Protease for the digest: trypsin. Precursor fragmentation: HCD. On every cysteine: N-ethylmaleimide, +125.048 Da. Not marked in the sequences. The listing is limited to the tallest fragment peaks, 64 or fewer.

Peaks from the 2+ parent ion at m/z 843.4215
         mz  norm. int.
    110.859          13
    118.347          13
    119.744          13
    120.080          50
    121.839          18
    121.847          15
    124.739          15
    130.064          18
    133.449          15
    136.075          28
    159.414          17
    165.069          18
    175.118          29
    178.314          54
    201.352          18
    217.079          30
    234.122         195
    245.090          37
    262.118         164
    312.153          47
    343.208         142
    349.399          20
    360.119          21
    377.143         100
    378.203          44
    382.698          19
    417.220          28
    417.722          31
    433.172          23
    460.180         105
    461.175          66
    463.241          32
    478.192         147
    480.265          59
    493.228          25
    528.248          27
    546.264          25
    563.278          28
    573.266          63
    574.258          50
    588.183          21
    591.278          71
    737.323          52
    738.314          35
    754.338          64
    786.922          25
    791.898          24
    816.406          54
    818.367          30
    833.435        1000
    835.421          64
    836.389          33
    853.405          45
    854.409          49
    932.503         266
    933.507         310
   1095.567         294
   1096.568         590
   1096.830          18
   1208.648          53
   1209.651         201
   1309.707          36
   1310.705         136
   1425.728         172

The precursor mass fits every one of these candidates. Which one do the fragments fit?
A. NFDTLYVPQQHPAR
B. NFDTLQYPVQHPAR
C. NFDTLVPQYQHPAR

Choice A, NFDTLYVPQQHPAR.

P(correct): 99%
Peak annotations:
| m/z | ion |
|---|---|
| 120.080 | F immonium |
| 136.075 | Y immonium |
| 175.118 | y1 |
| 234.122 | a2 |
| 245.090 | b2-NH3 |
| 262.118 | b2 |
| 343.208 | y3 |
| 360.119 | b3-NH3 |
| 377.143 | b3 |
| 378.203 | int TLY |
| 417.220 | y7^2+ |
| 460.180 | b4-H2O |
| 463.241 | y4-NH3 |
| 478.192 | b4 |
| 480.265 | y4 |
| 493.228 | int DTLY |
| 563.278 | a5 |
| 573.266 | b5-H2O |
| 591.278 | b5 |
| 754.338 | b6 |
| 816.406 | y7-NH3 |
| 833.435 | y7 |
| 836.389 | b7-NH3 |
| 853.405 | b7 |
| 854.409 | b7 iso1 |
| 932.503 | y8 |
| 933.507 | y8 iso1 |
| 1095.567 | y9 |
| 1208.648 | y10 |
| 1309.707 | y11 |